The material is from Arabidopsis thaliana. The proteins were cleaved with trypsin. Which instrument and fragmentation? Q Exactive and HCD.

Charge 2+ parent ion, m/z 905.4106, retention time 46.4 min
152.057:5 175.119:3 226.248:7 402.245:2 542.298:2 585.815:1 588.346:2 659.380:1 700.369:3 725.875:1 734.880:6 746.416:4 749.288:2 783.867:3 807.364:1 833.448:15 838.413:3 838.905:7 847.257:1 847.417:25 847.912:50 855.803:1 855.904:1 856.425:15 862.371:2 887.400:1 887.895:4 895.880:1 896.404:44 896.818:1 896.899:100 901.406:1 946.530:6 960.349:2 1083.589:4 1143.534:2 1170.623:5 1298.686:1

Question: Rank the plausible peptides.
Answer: QDS[+79.9663]TQSHISSASVNLR
Conf.: 0.95

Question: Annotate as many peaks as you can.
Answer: y(1) at 175.119; y(3) at 402.245; y(5) at 588.346; y(6) at 659.380; y(7) at 746.416; y(8) at 833.448; y(9) at 946.530; y(10) at 1083.589; y(10)^2+ at 542.298; y(11) at 1170.623; y(11)^2+ at 585.815; y(12) at 1298.686; y(13)^2+ at 700.369; y(14)^2+ at 783.867; y(14)-98^2+ at 734.880; b(7)-17 at 847.257; b(8)-17 at 960.349; precursor-98^2+ at 856.425; precursor-18^2+ at 896.404; precursor-17^2+ at 896.899

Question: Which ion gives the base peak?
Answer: What appears at m/z 896.899 is precursor-17^2+, namely the whole peptide after loss of ammonia.

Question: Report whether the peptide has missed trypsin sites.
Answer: Missed sites: 0.